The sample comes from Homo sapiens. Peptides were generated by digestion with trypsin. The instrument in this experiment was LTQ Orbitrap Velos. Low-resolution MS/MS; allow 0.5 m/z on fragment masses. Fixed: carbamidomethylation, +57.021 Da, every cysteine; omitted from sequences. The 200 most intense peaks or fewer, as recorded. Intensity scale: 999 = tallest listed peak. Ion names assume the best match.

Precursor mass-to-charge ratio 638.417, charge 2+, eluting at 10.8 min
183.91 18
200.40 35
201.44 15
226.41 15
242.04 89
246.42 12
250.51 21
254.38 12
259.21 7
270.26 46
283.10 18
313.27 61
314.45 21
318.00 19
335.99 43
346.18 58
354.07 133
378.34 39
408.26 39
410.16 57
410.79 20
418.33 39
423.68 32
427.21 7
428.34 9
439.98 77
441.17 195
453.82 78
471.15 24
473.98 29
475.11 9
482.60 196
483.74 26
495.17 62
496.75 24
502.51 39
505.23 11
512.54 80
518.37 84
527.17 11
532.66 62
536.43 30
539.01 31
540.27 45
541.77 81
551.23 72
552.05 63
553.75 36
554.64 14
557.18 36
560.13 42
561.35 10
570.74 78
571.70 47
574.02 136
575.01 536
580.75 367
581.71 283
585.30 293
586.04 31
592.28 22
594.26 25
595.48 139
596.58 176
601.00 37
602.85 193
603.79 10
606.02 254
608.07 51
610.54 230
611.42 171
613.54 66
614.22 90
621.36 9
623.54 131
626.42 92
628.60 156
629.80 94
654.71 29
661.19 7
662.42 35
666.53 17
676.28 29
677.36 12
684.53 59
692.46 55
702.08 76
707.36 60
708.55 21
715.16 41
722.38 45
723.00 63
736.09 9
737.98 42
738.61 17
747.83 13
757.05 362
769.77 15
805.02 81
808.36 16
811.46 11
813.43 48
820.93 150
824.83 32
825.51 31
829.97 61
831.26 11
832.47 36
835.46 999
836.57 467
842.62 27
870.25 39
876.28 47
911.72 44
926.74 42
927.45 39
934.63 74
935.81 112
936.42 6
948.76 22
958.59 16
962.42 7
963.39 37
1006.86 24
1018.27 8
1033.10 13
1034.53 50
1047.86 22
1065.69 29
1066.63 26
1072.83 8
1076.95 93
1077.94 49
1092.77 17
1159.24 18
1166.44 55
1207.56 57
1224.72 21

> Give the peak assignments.
313.27: b3
441.17: b4
482.60: y9^2
595.48: b6
602.85: y11^2
610.54: y5
835.46: y8
836.57: y8 isotope
1076.95: y10
1077.94: y10 isotope

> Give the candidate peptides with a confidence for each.
AKLKPGAPLRPK 99%

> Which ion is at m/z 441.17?
Ion b4 is the peak at m/z 441.17: the first 4 residues (AKLK), charge 1+.

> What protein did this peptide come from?
Filamin-A (FLNA, P21333), residues 267 to 278.